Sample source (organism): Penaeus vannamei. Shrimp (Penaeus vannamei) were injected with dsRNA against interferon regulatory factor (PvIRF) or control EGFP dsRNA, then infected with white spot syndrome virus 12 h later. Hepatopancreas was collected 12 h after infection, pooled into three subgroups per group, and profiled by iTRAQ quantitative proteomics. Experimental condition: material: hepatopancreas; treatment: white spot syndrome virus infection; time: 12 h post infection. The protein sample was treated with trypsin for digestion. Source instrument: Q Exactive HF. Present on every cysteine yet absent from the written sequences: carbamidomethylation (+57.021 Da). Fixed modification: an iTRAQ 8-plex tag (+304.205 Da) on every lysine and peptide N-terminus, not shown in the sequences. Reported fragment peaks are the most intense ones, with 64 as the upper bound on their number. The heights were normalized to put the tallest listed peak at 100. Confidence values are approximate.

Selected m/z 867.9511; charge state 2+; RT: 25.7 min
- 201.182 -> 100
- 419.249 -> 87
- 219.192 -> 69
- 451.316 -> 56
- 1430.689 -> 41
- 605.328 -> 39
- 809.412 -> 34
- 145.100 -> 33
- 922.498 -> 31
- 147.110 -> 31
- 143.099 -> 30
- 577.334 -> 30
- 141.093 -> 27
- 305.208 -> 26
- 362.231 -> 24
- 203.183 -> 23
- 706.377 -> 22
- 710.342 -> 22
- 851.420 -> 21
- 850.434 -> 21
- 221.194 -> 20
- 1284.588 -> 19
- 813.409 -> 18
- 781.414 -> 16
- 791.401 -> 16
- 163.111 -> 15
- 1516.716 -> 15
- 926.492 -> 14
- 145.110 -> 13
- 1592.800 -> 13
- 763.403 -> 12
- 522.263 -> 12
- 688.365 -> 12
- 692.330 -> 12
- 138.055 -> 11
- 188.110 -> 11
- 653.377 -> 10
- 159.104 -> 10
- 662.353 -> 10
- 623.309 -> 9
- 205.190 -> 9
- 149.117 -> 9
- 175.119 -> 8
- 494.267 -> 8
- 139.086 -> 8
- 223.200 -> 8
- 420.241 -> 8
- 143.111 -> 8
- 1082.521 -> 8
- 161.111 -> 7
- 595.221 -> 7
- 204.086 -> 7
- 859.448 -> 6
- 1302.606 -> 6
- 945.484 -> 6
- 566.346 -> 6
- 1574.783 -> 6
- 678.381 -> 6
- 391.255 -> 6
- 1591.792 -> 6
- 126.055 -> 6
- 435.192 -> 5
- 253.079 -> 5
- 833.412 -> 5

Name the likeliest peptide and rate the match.
GCTSVICSDK (confident)

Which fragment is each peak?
{"b(1)": 362.231, "y(1)": 451.316, "a(2)": 494.267, "b(2)": 522.263, "y(2)": 566.346, "b(3)": 623.309, "y(3)": 653.377, "b(4)-H2O": 692.330, "b(4)": 710.342, "a(5)": 781.414, "b(5)-H2O": 791.401, "b(5)": 809.412, "y(4)": 813.409, "precursor-NH3²⁺": 859.448, "b(6)": 922.498, "y(5)": 926.492, "b(7)": 1082.521, "b(9)": 1284.588}

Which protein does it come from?
Calcium-transporting ATPase (U5HSJ7), residues 343 to 352 (shared; other genes: 2).